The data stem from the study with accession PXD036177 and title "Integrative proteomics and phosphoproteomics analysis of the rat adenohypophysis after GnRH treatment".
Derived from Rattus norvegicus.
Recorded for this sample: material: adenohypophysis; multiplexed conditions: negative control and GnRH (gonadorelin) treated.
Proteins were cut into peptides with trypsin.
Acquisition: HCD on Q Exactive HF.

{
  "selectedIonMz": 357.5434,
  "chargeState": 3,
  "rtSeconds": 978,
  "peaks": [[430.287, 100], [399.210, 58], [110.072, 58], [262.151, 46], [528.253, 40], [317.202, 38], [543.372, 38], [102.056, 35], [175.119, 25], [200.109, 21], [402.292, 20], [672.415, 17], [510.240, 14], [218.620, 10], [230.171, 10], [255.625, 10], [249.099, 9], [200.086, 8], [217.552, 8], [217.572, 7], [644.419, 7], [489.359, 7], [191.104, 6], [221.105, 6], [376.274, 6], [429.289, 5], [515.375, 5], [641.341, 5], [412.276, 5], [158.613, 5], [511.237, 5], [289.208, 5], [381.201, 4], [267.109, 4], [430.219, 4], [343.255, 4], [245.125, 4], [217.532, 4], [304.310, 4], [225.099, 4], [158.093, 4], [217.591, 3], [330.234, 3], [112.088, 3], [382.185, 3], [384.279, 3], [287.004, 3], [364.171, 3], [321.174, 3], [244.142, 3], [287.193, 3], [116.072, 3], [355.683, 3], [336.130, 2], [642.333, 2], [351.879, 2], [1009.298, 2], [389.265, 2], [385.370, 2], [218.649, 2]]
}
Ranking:
  (tmt)-SLLEHSR | 99%
PTMs: a TMT 6/10/11-plex tag on the N-terminus | Chemical formula: C43[13C]4H80N13[15N]O14 | Theoretical neutral mass: 1069.6083 Da | Bond coverage: 6 of 6 | Source protein: Myb-binding protein 1A (Mybbp1a, O35821) | Position in protein: 25-31 | Neutral mass: 1069.608 Da
Fragment annotation: immonium E (102.056), immonium H (110.072), immonium R-NH3 (112.088), y1-NH3 (158.093), y1 (175.119), y3-H2O++ (191.104), y3++ (200.109), int(HS) (225.099), intact tag (230.171), y2-H2O (244.142), y2-NH3 (245.125), int(EH-H2O) (249.099), y4-H2O++ (255.625), y2 (262.151), int(EH) (267.109), a1 (289.208), b1 (317.202), y5++ (321.174), y3-H2O (381.201), y3-NH3 (382.185), y3 (399.210), a2 (402.292), b2-H2O (412.276), b2 (430.287), y4-H2O (510.240), a3 (515.375), y4 (528.253), b3 (543.372), y5 (641.341), a4 (644.419), b4 (672.415)